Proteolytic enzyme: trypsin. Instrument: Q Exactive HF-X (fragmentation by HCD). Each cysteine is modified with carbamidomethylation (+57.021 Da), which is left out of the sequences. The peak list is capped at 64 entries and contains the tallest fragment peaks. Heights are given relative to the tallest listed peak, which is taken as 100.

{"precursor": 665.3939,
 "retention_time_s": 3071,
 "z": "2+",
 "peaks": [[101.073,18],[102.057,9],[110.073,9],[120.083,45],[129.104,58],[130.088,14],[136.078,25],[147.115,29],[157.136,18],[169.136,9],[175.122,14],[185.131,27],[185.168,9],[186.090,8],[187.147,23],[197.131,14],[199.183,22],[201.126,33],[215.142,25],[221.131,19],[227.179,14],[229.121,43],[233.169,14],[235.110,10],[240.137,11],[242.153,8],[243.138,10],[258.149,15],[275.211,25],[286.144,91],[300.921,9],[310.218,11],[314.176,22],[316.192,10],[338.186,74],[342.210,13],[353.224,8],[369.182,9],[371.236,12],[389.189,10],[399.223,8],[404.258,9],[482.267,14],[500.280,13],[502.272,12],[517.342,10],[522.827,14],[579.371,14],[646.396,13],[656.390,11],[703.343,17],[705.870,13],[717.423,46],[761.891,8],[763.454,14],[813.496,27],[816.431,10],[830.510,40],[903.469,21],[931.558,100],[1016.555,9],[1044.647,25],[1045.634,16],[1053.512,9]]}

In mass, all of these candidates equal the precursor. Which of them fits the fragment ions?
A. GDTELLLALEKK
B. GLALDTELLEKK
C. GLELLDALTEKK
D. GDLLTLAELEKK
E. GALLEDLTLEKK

Answer: D
Ion types: b and y; matched: 5 for A, 5 for B, 3 for C, 12 for D and 5 for E.

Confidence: high, 99%
Identified fragments: 102.057 [immonium E]; 129.104 [y1-H2O+]; 130.088 [y1-NH3+]; 147.115 [y1+]; 258.149 [a3+]; 275.211 [y2+]; 286.144 [b3+]; 314.176 [int(LAE)]; 342.210 [int(DLL)]; 353.224 [int(LEK-H2O)]; 371.236 [int(LEK)]; 404.258 [y3+]; 482.267 [b5-H2O+]; 500.280 [b5+]; 517.342 [y4+]; 522.827 [y9++]; 579.371 [y10++]; 656.390 [parent-H2O++]; 717.423 [y6+]; 830.510 [y7+]; 931.558 [y8+]; 1044.647 [y9+]